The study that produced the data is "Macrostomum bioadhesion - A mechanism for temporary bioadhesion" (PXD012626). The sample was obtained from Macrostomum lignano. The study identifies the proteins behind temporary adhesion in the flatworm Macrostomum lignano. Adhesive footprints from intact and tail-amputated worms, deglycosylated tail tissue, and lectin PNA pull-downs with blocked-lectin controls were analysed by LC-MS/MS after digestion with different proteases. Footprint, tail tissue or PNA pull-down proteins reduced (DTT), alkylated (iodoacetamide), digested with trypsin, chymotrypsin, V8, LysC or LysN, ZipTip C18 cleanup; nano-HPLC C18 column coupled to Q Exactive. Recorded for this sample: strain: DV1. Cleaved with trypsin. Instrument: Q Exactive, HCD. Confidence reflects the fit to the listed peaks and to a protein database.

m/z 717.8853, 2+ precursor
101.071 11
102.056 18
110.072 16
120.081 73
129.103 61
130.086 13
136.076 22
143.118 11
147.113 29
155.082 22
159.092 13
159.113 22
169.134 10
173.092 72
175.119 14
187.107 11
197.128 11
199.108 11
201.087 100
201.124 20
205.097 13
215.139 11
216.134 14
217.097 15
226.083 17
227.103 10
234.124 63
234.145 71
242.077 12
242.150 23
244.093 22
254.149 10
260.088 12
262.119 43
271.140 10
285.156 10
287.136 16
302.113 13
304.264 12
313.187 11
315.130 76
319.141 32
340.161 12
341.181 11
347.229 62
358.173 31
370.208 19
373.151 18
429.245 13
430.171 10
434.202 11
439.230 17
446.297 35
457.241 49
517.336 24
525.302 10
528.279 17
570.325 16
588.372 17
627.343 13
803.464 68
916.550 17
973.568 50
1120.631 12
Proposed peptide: AENFGLSGAAAVISK, probability 0.99
PTMs: none | Formula: C63H103N17O21 | Monoisotopic mass: 1433.7514 Da | Share of listed intensity explained: 67% | Cleavages seen: 11 of 14 | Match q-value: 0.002 | Species: Macrostomum lignano | Precursor neutral mass: 1433.756 Da | Residues whose order the peaks leave open: A1-E2, S7-A9
Ions assigned: y1 at 147.11, y2 at 234.15, y3 at 347.23, y4 at 446.30, y5 at 517.34, y6 at 588.37, y9 at 803.46, y10 at 916.55, y11 at 973.57, y12 at 1120.63, b2 at 201.09, b3 at 315.13, y1-H2O at 129.10, y1-NH3 at 130.09, y2-H2O at 216.13, a2 at 173.09, a3 at 287.14, internal LS at 201.12, internal FG at 205.10, internal EN-H2O at 226.08, internal NF-CO at 234.12, internal AAV at 242.15, internal EN at 244.09, internal NF at 262.12, internal GAAA at 271.14, internal AAAV at 313.19, internal NFG at 319.14, immonium E at 102.06, immonium F at 120.08